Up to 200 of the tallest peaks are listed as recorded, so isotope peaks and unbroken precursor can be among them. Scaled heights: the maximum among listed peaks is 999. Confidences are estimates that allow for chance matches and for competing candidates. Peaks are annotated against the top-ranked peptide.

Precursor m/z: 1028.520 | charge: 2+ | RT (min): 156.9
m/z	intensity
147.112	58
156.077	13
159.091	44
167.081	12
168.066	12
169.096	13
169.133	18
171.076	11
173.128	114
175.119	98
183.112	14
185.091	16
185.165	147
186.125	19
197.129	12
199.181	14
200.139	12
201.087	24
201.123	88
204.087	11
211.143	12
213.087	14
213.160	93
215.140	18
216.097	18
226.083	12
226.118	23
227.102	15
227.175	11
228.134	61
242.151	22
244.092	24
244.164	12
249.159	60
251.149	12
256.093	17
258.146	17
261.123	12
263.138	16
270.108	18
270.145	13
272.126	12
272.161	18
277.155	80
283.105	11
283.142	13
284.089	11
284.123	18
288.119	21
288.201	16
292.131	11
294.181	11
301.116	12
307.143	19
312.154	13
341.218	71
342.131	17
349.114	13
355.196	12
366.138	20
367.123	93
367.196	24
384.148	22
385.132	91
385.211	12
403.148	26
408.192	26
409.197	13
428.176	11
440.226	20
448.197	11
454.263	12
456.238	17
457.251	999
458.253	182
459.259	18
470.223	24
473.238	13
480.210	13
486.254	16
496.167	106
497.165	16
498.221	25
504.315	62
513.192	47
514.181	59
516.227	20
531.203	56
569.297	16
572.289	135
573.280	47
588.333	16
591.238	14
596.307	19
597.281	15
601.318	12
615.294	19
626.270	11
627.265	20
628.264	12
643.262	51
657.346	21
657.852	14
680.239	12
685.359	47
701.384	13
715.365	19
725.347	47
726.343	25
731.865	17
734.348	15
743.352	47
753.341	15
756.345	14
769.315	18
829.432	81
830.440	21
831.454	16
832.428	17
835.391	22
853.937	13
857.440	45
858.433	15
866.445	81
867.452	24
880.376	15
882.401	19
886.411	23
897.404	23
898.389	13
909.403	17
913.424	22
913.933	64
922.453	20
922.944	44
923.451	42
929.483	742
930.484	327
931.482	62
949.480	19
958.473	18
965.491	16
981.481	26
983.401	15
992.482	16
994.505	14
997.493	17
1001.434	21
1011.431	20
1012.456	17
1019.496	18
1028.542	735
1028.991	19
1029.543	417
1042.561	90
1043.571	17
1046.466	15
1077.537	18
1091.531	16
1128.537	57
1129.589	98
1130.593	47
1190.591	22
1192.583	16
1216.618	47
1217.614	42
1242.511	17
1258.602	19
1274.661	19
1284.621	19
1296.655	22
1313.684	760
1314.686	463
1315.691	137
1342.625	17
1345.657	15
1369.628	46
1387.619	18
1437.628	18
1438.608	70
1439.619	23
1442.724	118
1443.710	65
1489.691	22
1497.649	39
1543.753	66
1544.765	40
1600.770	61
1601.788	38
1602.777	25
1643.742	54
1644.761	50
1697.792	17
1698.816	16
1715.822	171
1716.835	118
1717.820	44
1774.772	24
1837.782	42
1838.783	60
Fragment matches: 167.081 [PS-H2O internal]; 173.128 [SL-CO internal]; 175.119 [y1]; 183.112 [SL-H2O internal]; 185.091 [PS internal]; 185.165 [a2]; 200.139 [VQ-CO internal]; 201.123 [SL internal]; 211.143 [LP internal]; 213.087 [DP internal]; 213.160 [b2]; 216.097 [QN[Deamidated]-CO internal]; 227.102 [EP internal]; 228.134 [VQ internal]; 244.092 [QN[Deamidated] internal]; 270.108 [GTE-H2O internal]; 272.126 [PSS internal]; 283.142 [PNA internal]; 288.119 [GTE internal]; 301.116 [QN[Deamidated]G internal]; 341.218 [b3]; 403.148 [N[Deamidated]GTE internal]; 440.226 [y4-NH3]; 456.238 [b4]; 457.251 [y4]; 458.253 [y4 13C]; 459.259 [y4 13C2]; 473.238 [PFLD internal]; 596.307 [b6-H2O]; 597.281 [b6-NH3]; 657.346 [y12++]; 657.852 [y12++ 13C]; 685.359 [y6]; 715.365 [a7]; 725.347 [b7-H2O]; 743.352 [b7]; 832.428 [y7]; 913.933 [y17-NH3++]; 922.453 [y17++]; 929.483 [y8]; 930.484 [y8 13C]; 931.482 [y8 13C2]; 1042.561 [y9]; 1043.571 [y9 13C]; 1129.589 [y10]; 1130.593 [y10 13C]; 1216.618 [y11]; 1217.614 [y11 13C]; 1296.655 [y12-NH3]; 1313.684 [y12]; 1314.686 [y12 13C]; 1315.691 [y12 13C2]; 1442.724 [y13]; 1697.792 [y16-H2O]; 1698.816 [y16-NH3]; 1715.822 [y16]; 1716.835 [y16 13C]
Matches:
* LVQN[Deamidated]GTEPSSLPFLDPNAR 99%
Molecular formula: C90H142N24O31 | Protein: Multifunctional protein CAD (CAD, P27708) | Position in protein: 138-156 | Order not fixed by the main ion series: L1-V2, G5-T6, L14-D15, P16-A18

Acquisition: Organism(s): Homo sapiens. Digestion enzyme: trypsin. Ion dissociation was performed by HCD.